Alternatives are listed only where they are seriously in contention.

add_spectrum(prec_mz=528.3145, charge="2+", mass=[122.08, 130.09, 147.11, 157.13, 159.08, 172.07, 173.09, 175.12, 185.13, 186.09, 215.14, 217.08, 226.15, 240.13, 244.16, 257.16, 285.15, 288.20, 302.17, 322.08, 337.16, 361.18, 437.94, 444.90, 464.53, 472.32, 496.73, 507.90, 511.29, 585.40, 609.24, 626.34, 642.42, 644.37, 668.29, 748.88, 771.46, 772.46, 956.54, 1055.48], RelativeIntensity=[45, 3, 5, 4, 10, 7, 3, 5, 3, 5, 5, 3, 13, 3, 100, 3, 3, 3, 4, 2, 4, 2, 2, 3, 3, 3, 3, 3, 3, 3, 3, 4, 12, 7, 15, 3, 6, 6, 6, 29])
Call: VGQEIGALLR
ID confidence: 0.90
Runners-up: none found
Mods: none; Error: +0.9 ppm; Intensity explained: 11%; Bond coverage: 6 of 9; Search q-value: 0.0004; Measured neutral mass: 1054.614 Da
Explained peaks: {"y1": 175.12, "a3": 257.16, "b3": 285.15, "y2": 288.20, "y4": 472.32, "y6": 642.42, "y7": 771.46, "y9": 956.54}

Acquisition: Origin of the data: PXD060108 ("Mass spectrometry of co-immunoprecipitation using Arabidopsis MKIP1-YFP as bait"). Species: Arabidopsis thaliana. The enzyme used for digestion was trypsin. Tandem mass spectra were obtained on Q Exactive. The peak lists were processed by MaxQuant, which moves fragments of known charge to their 1+ m/z.